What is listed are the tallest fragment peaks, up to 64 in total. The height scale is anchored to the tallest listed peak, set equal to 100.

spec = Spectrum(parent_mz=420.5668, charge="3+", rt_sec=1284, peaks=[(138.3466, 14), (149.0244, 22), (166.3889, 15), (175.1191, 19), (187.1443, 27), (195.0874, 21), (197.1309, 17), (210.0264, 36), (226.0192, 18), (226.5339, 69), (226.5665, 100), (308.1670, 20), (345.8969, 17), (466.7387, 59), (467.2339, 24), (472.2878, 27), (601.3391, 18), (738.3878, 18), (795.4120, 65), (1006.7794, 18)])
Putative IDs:
* ITLHGHESPLR - 0.99
PTMs: none | Formula: C55H90N18O16 | Calculated monoisotopic mass: 1258.6782 Da | Error: +0.3 ppm | Share of listed intensity explained: 41% | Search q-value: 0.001 | Order not shown by the fragments: I1-L3, H6-E7, S8-L10
Peak assignments: y1 175.1191 | y4 472.2878 | y6 738.3878 | y7 795.4120 | y8(2+) 466.7387 | b2-H2O 197.1309 | a2 187.1443 | int(HG) 195.0874

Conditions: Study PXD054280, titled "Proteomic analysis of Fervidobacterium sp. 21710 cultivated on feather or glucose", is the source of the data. Proteins extracted by bead-beating, short SDS-PAGE migration, single band excised, cysteines alkylated, trypsin digestion; peptides analysed on Orbitrap Exploris 480 in data-dependent mode; spectral counting. The proteins underwent trypsin digestion. The measurements were made on Orbitrap Exploris 480.